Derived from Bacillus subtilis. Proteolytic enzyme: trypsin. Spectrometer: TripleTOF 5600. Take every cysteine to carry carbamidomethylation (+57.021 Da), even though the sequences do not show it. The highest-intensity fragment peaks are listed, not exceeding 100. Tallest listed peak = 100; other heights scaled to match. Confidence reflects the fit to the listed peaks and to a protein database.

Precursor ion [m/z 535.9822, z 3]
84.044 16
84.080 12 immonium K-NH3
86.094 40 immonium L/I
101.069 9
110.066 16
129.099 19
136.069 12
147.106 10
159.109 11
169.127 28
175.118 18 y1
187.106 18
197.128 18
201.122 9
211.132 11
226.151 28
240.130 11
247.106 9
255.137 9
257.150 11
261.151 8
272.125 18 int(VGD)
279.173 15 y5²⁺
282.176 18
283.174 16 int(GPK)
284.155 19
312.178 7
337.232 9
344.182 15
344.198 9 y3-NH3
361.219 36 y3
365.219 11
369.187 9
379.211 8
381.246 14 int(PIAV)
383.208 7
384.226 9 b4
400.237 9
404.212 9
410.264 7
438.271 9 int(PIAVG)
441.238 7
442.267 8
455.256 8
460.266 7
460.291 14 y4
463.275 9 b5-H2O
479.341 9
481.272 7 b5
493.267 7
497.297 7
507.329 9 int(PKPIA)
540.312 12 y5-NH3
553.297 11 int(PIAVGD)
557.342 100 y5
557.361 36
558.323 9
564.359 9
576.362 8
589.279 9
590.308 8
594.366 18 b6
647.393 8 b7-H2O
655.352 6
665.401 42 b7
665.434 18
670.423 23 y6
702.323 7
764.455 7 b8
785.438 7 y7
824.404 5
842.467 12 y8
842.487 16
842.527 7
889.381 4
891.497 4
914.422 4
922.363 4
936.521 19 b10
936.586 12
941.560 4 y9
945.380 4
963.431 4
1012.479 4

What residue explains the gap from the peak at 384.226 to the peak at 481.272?
Between the peaks lies a gap of 97.046, matching proline (P), for which the residue mass is 97.053.

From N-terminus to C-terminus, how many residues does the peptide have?
It has 16 residues.

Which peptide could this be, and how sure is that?
- TGPKPIAVGDLPVSVR (almost certain, 99%)

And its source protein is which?
Probable 6-phospho-beta-glucosidase (licH, P46320), residues 362 to 377.

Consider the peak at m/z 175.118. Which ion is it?
m/z 175.118 is labelled y1, which refers to the last residue (R), charge 1+.